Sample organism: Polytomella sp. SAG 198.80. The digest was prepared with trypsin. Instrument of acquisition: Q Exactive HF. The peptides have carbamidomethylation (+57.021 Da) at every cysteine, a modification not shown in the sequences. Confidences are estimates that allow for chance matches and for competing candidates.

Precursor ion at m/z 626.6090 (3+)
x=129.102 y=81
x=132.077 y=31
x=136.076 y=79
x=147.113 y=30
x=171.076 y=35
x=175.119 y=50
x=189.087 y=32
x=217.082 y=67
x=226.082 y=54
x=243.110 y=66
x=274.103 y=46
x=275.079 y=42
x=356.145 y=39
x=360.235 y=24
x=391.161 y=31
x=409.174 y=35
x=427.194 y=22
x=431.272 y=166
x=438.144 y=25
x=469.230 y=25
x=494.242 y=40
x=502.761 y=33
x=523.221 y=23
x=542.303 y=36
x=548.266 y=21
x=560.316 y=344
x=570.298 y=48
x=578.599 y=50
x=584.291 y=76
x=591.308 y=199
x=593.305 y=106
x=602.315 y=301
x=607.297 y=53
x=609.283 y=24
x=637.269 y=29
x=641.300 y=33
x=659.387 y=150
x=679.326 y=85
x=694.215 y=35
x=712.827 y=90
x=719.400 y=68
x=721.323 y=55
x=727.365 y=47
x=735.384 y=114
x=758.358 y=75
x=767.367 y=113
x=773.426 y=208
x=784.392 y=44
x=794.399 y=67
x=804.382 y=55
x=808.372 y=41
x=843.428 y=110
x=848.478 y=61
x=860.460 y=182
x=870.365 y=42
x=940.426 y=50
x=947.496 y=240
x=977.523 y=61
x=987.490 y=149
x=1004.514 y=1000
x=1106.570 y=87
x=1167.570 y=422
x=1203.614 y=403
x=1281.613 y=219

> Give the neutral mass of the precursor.
1876.805 Da, which is the difference m/z − 1.00728 multiplied by 3.

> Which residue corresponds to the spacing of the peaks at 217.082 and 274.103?
Delta = 57.021; match: glycine (G) (residue mass 57.021).

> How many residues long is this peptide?
Number of residues: 17.

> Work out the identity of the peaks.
[(175.119, "y1 +R"), (360.235, "y3 +GK"), (431.272, "y4 +A"), (560.316, "y5 +E"), (659.387, "y6 +V"), (773.426, "y7 +N"), (860.460, "y8 +S"), (947.496, "y9 +S"), (1004.514, "y10 +G"), (502.761, "y10^2"), (1167.570, "y11 +Y"), (584.291, "y11^2"), (1281.613, "y12 +N"), (721.323, "y13^2 +C"), (217.082, "b2 +TD"), (274.103, "b3 +G"), (542.303, "y5-18"), (843.428, "y8-17"), (987.490, "y10-17"), (494.242, "y10-17^2"), (694.215, "b6-17"), (189.087, "a2"), (275.079, "int CN"), (438.144, "int YCN"), (136.076, "Imm-Y")]

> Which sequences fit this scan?
TDGYCNYGSSNVEAGKR
Reliability: 99%

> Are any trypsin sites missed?
1 in total, after K16.

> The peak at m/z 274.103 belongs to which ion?
For m/z 274.103, the assignment is b3: the first 3 residues (TDG), charge 1+.

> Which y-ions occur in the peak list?
y1, y3, y4, y5, y6, y7, y8, y9, y10, y11, y12 and y13.

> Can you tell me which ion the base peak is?
The peak at m/z 1004.514 is the ion y10, which here means the last 10 residues (GSSNVEAGKR), charge 1+.